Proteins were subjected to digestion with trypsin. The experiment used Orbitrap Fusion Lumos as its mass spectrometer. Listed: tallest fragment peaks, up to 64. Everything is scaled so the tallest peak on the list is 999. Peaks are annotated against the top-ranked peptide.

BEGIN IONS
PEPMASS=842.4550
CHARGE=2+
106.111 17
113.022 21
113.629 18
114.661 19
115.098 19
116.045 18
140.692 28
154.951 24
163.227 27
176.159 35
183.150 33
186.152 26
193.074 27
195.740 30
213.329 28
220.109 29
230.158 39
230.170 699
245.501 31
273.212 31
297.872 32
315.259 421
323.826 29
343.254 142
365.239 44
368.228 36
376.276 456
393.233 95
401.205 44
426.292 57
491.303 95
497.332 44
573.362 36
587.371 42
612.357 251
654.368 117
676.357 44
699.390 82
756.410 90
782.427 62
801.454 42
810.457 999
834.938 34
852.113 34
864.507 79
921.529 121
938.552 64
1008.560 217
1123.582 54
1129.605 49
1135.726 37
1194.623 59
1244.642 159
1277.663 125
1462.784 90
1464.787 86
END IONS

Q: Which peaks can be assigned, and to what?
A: precursor-CH4SO++ at 810.457; intact tag at 230.170; y_1 at 376.276; a_1 at 315.259; b_4-CH4SO at 612.357; y_7 at 1008.560; b_10-CH4SO at 1244.642; b_1 at 343.254; y_10-CH4SO at 1277.663; y_6 at 921.529; y_3 at 654.368; y_2 at 491.303; b_6-CH4SO at 756.410; b_5-CH4SO at 699.390; y_5 at 864.507; y_9 at 1194.623; b_2-CH4SO at 426.292; y_8 at 1123.582; b_9-CH4SO at 1129.605; b_3-CH4SO at 497.332; b_4 at 676.357

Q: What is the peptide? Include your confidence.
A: (+229.16)-IM(+15.99)ADSGPIYDK(+229.16) (0.99)

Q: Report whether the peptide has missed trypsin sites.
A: No site was missed.